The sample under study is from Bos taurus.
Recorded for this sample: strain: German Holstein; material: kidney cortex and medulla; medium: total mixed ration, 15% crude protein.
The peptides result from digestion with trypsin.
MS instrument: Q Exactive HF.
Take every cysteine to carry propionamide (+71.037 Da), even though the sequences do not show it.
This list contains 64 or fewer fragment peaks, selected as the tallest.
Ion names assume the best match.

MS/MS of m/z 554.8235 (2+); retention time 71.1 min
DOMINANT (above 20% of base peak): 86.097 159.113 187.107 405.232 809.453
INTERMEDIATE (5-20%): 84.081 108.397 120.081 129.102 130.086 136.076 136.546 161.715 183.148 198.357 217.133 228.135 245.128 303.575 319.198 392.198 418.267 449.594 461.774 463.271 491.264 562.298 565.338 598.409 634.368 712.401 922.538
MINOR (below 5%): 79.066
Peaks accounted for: imm. L/I (86.097), b2 (187.107), a2 (159.113), y7 (809.453), y7++ (405.232), y6 (712.401), imm. F (120.081), internal-PF (245.128), internal-PFFV (491.264), y4 (418.267), internal-PFF (392.198), y1-NH3 (130.086), y8++ (461.774), y8 (922.538), y1-H2O (129.102), imm. K-NH3 (84.081), internal-PF-CO (217.133), y3 (319.198), y5 (565.338)
Proposed peptides: {"SVLPFFVATK": 0.99}
Mass error: -0.3 ppm
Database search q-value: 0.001
Measured neutral mass: 1107.632 Da
Peptide ends: one end was not made by the enzyme
Residues the ladder does not order: S1-V2, A8-K10